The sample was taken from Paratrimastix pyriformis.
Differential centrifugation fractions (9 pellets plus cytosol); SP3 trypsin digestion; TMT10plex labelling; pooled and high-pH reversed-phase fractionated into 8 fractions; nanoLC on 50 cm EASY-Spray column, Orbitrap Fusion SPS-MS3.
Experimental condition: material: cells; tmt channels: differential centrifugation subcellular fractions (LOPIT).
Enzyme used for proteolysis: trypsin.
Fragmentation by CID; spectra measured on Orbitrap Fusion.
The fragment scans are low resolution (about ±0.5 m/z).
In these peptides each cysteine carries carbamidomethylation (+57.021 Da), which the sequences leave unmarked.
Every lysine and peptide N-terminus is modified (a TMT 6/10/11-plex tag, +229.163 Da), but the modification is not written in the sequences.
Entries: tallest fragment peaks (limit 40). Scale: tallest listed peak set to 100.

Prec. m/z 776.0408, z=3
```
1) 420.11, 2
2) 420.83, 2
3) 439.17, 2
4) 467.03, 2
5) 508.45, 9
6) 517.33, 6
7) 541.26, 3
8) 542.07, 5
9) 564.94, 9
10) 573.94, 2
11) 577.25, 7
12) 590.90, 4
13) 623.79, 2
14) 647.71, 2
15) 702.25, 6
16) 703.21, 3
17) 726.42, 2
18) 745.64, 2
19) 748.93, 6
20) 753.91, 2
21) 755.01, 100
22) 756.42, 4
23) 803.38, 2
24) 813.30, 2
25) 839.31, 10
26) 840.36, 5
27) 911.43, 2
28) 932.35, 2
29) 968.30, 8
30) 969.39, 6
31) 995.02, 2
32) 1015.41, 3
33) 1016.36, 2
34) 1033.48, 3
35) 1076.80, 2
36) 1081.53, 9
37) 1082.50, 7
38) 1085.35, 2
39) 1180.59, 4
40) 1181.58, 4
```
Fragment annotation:
m/z 702.25: y5
m/z 839.31: y6
m/z 420.11: y6^2
m/z 968.30: y7
m/z 1081.53: y8
m/z 541.26: y8^2
m/z 1180.59: y9
m/z 590.90: y9^2
m/z 577.25: b3
m/z 803.38: b5
m/z 932.35: b6
m/z 1033.48: b7
m/z 573.94: b8^2
m/z 1015.41: b7-18
m/z 564.94: b8-18^2
m/z 508.45: y12^3 or b7-18^2
m/z 703.21: y5 M+1
m/z 840.36: y6 M+1
m/z 969.39: y7 M+1
m/z 1016.36: b7-18 M+1
m/z 1082.50: y8 M+1
Sequence: M[+15.9949]EAPEETLVLEHCFGYR
Match probability: 99%
Error: +1.4 ppm
Matched intensity: 41%
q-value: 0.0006
Organism: Paratrimastix pyriformis
Order taken from the database: M1-A3, P4-E5, C13-R17